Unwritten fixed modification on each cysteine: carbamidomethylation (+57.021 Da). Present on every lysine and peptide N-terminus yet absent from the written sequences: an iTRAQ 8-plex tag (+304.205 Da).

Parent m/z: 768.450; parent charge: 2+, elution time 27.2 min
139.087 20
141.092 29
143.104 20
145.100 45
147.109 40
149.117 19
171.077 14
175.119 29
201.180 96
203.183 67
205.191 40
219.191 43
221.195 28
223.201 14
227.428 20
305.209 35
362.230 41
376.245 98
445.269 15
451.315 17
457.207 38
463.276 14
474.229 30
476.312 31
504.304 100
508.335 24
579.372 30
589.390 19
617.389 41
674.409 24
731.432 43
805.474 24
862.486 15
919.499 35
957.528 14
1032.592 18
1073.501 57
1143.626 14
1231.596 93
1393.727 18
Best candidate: AQLGGPEAGK
Certainty: almost certain
Chemical formula: C53[13C]14H114N18[15N]2O20 | Matched intensity: 41% | Cleavages seen: 8 of 9 | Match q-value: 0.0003 | Neutral mass: 1534.885 Da | Order not fixed by the main ion series: P6-E7
Identified fragments: {"tag ion": 305.209, "b_1": 376.245, "y_1": 451.315, "a_2": 476.312, "b_2": 504.304, "y_2": 508.335, "y_3": 579.372, "a_3": 589.390, "b_3": 617.389, "b_4": 674.409, "b_5": 731.432, "y_5": 805.474, "y_6": 862.486, "y_7": 919.499, "b_7": 957.528, "y_8": 1032.592, "y_9-17": 1143.626}

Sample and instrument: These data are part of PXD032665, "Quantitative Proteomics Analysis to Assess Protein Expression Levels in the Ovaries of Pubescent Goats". Biological source: Capra hircus. Conditions of this sample: strain: Anhui white goat; material: ovary; itraq mix: prepubertal and pubertal ovaries. Enzyme: trypsin. MS instrument: Q Exactive HF.